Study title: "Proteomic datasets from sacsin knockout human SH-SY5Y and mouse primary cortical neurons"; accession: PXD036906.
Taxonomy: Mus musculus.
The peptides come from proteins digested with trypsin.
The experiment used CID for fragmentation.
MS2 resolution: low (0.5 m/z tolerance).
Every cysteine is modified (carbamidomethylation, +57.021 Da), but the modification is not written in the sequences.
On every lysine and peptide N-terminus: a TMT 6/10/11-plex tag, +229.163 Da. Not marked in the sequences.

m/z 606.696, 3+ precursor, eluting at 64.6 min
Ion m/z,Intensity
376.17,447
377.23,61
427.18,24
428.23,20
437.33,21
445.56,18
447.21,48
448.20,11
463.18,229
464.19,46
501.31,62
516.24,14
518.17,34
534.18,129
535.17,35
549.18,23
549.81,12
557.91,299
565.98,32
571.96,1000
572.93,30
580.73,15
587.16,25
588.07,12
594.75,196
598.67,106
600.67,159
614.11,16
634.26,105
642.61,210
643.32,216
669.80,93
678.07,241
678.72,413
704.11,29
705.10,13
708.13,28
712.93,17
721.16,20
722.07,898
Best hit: EIAASTAQLVAASK, probability 90%
Modified residues: only the fixed ones; Calculated monoisotopic mass: 1817.0664 Da; Explained intensity: 56%; Bonds covered: 6 of 13; Order taken from the database: E1-A7, V10-A11
Interpreted peaks: y1 376.17, y2 463.18, y3 534.18, b7^2+ 437.33, b8^2+ 501.31, b9^2+ 557.91, b11^2+ 643.32, b12^2+ 678.72, b13^2+ 722.07, y4-H2O 587.16, precursor-H2O^3+ 600.67, y1 isotope 377.23, y2 isotope 464.19, y3 isotope 535.17, y4-H2O isotope 588.07